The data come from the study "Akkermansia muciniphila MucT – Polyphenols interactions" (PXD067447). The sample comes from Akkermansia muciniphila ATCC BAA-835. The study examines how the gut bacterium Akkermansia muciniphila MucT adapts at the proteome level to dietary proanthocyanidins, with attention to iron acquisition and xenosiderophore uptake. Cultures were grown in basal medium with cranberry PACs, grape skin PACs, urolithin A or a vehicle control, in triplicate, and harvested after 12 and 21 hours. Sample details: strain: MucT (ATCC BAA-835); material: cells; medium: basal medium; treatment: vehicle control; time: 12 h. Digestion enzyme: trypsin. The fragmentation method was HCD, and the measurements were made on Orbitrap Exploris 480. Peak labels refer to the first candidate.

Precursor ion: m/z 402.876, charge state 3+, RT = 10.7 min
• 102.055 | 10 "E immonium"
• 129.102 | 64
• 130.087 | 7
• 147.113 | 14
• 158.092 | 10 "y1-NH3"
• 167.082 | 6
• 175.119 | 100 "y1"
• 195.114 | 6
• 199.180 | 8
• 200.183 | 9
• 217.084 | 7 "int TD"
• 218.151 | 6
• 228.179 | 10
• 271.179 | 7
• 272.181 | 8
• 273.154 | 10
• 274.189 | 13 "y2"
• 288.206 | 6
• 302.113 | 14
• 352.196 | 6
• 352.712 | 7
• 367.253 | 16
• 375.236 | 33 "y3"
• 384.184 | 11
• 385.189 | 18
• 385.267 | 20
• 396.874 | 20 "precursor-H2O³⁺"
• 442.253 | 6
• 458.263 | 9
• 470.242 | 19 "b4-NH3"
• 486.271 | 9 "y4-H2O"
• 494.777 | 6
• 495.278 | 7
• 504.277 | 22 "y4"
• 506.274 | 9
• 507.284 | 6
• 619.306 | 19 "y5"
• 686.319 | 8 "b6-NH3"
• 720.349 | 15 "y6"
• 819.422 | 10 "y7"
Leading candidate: QMKVTDETVR
Confidence in the match: very strong, 99%
Mods: none; Elemental formula: C49H87N15O18S; Explained intensity: 50%; Bond coverage: 7 of 9; Source protein: Transcriptional regulator, DeoR family (Amuc_0468, B2UNT6); Residues: 29-38; Species: Akkermansia muciniphila; Residues whose order the peaks leave open: Q1-K3